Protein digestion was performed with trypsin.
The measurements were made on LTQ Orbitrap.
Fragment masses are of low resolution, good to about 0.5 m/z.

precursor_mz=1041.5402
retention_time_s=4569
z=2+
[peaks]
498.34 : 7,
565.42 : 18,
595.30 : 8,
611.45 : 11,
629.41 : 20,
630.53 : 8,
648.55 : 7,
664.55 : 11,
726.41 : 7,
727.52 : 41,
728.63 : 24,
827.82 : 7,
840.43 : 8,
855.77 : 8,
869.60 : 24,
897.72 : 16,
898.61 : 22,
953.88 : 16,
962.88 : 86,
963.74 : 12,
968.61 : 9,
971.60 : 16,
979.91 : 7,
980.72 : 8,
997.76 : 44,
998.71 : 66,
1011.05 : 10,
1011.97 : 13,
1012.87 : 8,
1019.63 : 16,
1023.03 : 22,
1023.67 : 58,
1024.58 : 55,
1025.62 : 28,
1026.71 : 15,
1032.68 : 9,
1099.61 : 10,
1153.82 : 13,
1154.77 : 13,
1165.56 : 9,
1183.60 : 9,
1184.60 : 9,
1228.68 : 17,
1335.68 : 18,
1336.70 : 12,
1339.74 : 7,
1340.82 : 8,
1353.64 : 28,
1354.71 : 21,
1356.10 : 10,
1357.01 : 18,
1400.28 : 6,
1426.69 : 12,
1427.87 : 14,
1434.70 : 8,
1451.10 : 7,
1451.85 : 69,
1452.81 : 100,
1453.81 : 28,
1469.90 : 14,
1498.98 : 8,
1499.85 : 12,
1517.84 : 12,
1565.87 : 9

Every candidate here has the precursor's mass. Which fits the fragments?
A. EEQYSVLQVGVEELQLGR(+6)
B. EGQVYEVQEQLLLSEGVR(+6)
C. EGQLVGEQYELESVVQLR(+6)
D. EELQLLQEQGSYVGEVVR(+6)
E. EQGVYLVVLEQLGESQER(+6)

Choice D, EELQLLQEQGSYVGEVVR(+6). Count the b and y ions that match: 0 for A, 0 for B, 2 for C, 11 for D and 0 for E.

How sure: 98%
Interpreted peaks:
y13-NH3: 1452.81
y13-NH3 M+1: 1453.81
y5: 565.42
y11: 1228.68
y9: 971.60
y13: 1469.90
b13-H2O: 1499.85
b13: 1517.84
y6: 664.55
y10: 1099.61
parent-H2O²⁺: 1032.68
y14-NH3: 1565.87
b5-H2O: 595.30
y7: 827.82
y12-NH3: 1339.74
b6: 726.41